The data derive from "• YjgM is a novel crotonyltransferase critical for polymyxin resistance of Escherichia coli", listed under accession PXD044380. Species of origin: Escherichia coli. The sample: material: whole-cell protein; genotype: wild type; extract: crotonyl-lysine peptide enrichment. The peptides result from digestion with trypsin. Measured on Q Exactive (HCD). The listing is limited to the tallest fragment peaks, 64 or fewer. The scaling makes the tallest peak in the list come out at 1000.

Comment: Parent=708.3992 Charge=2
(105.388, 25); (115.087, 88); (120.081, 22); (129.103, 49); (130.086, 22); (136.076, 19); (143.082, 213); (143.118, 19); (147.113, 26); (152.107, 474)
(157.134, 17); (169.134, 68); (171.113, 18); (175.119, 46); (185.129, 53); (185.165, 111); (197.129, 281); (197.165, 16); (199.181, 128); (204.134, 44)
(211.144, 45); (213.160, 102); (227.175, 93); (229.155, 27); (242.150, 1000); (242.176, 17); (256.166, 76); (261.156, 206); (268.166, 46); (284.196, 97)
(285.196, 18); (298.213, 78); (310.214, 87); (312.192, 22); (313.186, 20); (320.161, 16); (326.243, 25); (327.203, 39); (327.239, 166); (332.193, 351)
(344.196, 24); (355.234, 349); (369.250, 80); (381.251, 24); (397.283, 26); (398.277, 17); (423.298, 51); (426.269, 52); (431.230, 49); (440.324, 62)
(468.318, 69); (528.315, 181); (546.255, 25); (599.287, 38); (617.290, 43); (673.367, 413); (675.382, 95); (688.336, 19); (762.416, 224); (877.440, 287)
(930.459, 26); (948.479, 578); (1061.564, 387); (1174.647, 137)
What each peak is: 147.113 is y1 +K, 204.134 is y2 +G, 261.156 is y3 +G, 332.193 is y4 +A, 528.315 is y5 +K[Crotonyl], 675.382 is y6 +F, 762.416 is y7 +S, 877.440 is y8 +D, 948.479 is y9 +A, 1061.564 is y10 +L, 1174.647 is y11 +L, 143.082 is b2 +AA, 242.150 is b3 +V, 355.234 is b4 +L, 468.318 is b5 +L, 129.103 is y1-H2O, 130.086 is y1-NH3, 115.087 is a2, 327.239 is a4, 440.324 is a5, 143.118 is int(AV-CO), 157.134 is int(LA-CO), 171.113 is int(AV), 185.129 is int(LA), 185.165 is int(VL-CO), 199.181 is int(LL-CO), 213.160 is int(VL), 227.175 is int(LL), 268.166 is int(K[Crotonyl]A), 284.196 is int(AVL), 298.213 is int(LLA), 326.243 is int(VLL), 344.196 is int(FK[Crotonyl]), 397.283 is int(AVLL), 431.230 is int(SFK[Crotonyl]), 546.255 is int(DSFK[Crotonyl]), 120.081 is imm F
ID: AAVLLADSFK[Crotonyl]AGGK - 99%
PTMs: crotonylation on K10 | Monoisotopic mass: 1414.7820 Da | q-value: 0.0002 | From protein: Phosphoheptose isomerase (gmhA, P63225) | Organism: Escherichia coli | Neutral mass: 1414.784 Da | Order not fixed by the main ion series: none